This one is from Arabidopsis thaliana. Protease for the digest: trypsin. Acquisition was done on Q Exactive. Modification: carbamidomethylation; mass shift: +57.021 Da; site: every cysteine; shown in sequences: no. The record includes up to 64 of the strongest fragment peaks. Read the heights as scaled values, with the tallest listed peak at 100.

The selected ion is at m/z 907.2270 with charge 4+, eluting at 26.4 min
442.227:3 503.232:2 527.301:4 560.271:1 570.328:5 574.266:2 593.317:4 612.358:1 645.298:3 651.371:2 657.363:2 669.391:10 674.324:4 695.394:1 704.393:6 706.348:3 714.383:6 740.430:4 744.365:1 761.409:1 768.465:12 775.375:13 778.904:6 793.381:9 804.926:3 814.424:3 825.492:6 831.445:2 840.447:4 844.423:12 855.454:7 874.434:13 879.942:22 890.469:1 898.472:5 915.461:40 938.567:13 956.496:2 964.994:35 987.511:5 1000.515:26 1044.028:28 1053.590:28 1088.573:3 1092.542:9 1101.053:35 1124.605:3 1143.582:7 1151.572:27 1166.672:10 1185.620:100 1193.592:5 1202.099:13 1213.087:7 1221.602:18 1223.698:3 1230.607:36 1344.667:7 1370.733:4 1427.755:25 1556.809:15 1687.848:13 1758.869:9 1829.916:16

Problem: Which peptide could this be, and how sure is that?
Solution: VVNEKVVGIDLGTTNSAVAAMEGGKPTIVTNAEGQR (prob. 0.99)

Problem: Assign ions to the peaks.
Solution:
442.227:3 [b4] 503.232:2 [?] 527.301:4 [b10++] 560.271:1 [y5] 570.328:5 [b5] 574.266:2 [?] 593.317:4 [y11++] 612.358:1 [b12++] 645.298:3 [?] 651.371:2 [?] 657.363:2 [y12++] 669.391:10 [b6] 674.324:4 [y6] 695.394:1 [?] 704.393:6 [b14-H2O++] 706.348:3 [?] 714.383:6 [y14++] 740.430:4 [?] 744.365:1 [?] 761.409:1 [b15-H2O++] 768.465:12 [b7] 775.375:13 [y7] 778.904:6 [y15++] 793.381:9 [?] 804.926:3 [b16-H2O++] 814.424:3 [b25+++] 825.492:6 [b8] 831.445:2 [?] 840.447:4 [b17-H2O++] 844.423:12 [y16++] 855.454:7 [?] 874.434:13 [y8] 879.942:22 [y17++] 890.469:1 [b18-NH3++] 898.472:5 [?] 915.461:40 [y18++] 938.567:13 [b9] 956.496:2 [y19-NH3++] 964.994:35 [y19++] 987.511:5 [y9] 1000.515:26 [y20++] 1044.028:28 [y21++] 1053.590:28 [b10] 1088.573:3 [y10] 1092.542:9 [y22-NH3++] 1101.053:35 [y22++] 1124.605:3 [?] 1143.582:7 [?] 1151.572:27 [y23++] 1166.672:10 [b11] 1185.620:100 [y11] 1193.592:5 [y24-NH3++] 1202.099:13 [y24++] 1213.087:7 [?] 1221.602:18 [y25-H2O++] 1223.698:3 [b12] 1230.607:36 [y25++] 1344.667:7 [y27++] 1370.733:4 [y13] 1427.755:25 [y14] 1556.809:15 [y15] 1687.848:13 [y16] 1758.869:9 [y17] 1829.916:16 [y18]

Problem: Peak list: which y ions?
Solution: y5, y6, y7, y8, y9, y10, y11, y12, y13, y14, y15, y16, y17, y18, y19, y20, y21, y22, y23, y24, y25 and y27.

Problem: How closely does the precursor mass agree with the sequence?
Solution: Calculated m/z: 907.2268; error: +0.2 ppm.